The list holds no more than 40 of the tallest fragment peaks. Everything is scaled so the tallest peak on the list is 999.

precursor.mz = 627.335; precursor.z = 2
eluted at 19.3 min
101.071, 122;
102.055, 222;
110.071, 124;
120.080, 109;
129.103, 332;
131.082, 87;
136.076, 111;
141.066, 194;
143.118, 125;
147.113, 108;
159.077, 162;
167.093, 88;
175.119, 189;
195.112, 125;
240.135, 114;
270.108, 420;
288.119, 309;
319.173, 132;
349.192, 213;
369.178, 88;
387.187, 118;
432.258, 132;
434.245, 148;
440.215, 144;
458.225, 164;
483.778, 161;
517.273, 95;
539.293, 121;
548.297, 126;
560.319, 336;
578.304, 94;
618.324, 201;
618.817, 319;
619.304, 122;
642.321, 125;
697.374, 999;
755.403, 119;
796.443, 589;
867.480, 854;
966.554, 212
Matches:
1) GTEVAVHQLGSR, 99%
PTMs: none
Elemental formula: C52H88N18O18
Bonds covered: 9 of 11
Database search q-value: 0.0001
Protein's organism: Toxoplasma gondii
Observed mass: 1252.655 Da
Assignments: 101.071 is Imm-Q | 102.055 is Imm-E | 110.071 is Imm-H | 131.082 is a2+ | 141.066 is b2-H2O+ | 159.077 is b2+ | 175.119 is y1+ | 270.108 is b3-H2O+ | 288.119 is b3+ | 319.173 is y3+ | 349.192 is y6++ | 369.178 is b4-H2O+ | 387.187 is b4+ | 432.258 is y4+ | 434.245 is y8++ | 440.215 is b5-H2O+ | 458.225 is b5+ | 483.778 is y9++ | 548.297 is y10++ | 560.319 is y5+ | 618.324 is parent-H2O++ | 618.817 is parent-NH3++ | 697.374 is y6+ | 796.443 is y7+ | 867.480 is y8+ | 966.554 is y9+

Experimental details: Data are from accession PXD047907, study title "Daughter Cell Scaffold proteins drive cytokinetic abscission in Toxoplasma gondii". Organism of origin: Toxoplasma gondii GT1. The sample: material: tachyzoites. The enzyme used for digestion was trypsin. Run on Q Exactive.